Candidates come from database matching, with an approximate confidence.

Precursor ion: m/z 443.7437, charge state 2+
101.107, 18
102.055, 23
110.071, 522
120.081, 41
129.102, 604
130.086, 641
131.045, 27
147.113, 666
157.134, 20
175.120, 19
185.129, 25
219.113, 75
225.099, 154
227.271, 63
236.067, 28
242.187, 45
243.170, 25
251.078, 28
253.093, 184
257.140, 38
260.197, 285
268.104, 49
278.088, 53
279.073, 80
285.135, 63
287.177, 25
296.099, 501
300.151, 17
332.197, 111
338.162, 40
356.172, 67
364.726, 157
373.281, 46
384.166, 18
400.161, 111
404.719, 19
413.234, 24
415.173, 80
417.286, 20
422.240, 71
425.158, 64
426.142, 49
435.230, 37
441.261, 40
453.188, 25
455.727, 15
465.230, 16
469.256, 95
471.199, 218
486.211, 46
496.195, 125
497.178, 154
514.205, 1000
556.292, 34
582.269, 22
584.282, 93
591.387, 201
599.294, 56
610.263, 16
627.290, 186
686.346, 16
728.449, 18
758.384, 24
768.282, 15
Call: [Carbamyl]-DHFAILK
Conf.: probable, 85%
Also possible: something else (outside chance, 15%)
Modified residues: carbamylation on the N-terminus
Calculated mass: 885.4709 Da
Intensity explained: 78%
Bonds covered: 5 of 6
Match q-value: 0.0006
Precursor neutral mass: 885.473 Da
Order taken from the database: F3-A4
Peak labels: {"147.11": "y1", "260.20": "y2", "373.28": "y3", "591.39": "y5", "728.45": "y6", "364.73": "y6 2+", "296.10": "b2", "514.21": "b4", "627.29": "b5", "129.10": "y1-H2O", "130.09": "y1-NH3", "242.19": "y2-H2O", "243.17": "y2-NH3", "278.09": "b2-H2O", "425.16": "b3-H2O", "496.20": "b4-H2O", "131.05": "a1", "268.10": "a2", "415.17": "a3", "486.21": "a4", "599.29": "a5", "435.23": "precursor-NH3 2+", "157.13": "internal AI-CO", "185.13": "internal AI", "219.11": "internal FA", "257.14": "internal HF-CO", "285.14": "internal HF", "332.20": "internal FAI", "356.17": "internal HFA", "469.26": "internal HFAI", "101.11": "K immonium", "110.07": "H immonium", "120.08": "F immonium"}

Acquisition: Enzyme used for proteolysis: trypsin. The fragments were produced by HCD.